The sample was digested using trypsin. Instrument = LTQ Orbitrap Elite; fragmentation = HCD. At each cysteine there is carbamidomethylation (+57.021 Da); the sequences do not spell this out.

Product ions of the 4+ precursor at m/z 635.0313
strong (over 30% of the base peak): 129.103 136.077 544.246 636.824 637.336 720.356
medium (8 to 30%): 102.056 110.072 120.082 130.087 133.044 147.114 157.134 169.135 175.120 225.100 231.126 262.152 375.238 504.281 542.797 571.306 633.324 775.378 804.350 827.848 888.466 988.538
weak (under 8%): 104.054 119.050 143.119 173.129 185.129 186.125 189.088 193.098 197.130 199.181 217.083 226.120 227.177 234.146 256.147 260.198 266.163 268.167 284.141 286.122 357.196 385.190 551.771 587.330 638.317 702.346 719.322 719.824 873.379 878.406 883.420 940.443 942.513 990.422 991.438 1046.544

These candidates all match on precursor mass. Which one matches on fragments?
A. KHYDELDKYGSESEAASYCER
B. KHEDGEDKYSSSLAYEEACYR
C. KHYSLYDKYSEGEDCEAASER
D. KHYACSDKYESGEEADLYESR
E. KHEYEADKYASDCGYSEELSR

Candidate E, KHEYEADKYASDCGYSEELSR.

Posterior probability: 0.99
Fragment matches:
- Imm-E, 102.06
- Imm-H, 110.07
- Imm-C(cam), 133.04
- Imm-Y, 136.08
- y1, 175.12
- y2, 262.15
- b2, 266.16
- y3, 375.24
- y4, 504.28
- y5, 633.32
- y6-H2O, 702.35
- b12^2, 719.32
- b12^2 M+1, 719.82
- y6, 720.36
- b14^2, 827.85
- b7, 873.38
- y7, 883.42
- y8, 940.44
- y17^2, 990.42